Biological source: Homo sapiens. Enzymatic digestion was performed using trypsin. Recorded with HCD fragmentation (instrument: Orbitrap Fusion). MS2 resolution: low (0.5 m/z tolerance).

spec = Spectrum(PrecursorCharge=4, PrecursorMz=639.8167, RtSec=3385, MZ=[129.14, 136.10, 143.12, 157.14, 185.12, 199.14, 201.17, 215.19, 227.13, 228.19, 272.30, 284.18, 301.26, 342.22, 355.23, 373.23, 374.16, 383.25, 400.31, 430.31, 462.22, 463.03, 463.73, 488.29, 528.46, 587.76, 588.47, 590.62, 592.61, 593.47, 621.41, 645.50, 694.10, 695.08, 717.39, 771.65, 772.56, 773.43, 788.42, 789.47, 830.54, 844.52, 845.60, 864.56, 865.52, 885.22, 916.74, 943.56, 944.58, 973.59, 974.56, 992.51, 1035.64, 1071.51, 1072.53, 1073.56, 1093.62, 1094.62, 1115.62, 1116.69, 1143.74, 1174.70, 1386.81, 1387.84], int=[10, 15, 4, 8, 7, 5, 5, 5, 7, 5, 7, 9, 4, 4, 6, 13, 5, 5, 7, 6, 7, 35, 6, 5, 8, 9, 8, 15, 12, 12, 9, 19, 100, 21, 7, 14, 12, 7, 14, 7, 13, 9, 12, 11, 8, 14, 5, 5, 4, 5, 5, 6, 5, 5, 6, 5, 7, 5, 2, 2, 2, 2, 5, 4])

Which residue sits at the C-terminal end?
R, that is, arginine.

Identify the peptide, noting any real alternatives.
NSLM(ox)YYPEGVPDEEQLFKKPR
How sure: near certain

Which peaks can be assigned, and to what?
y2 +PR 272.30
y3 +K 400.31
y4 +K 528.46
y7 +QLF 916.74
y9 +EE 1174.70
y9++ 587.76
y10++ +D 645.50
y11 +P 1386.81
y11++ 694.10
y11+++ 463.03
y15+++ 590.62
b4 462.22
b9 1071.51
y1-H2O 157.14
y3-NH3 383.25
b2-NH3 185.12
y6 or b6 788.42
Imm-Y 136.10
y11 iso1 1387.84

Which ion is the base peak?
mz=694.10; ion=y11++; description=the last 11 residues (PDEEQLFKKPR), charge 2+

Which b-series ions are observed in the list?
b4 and b9.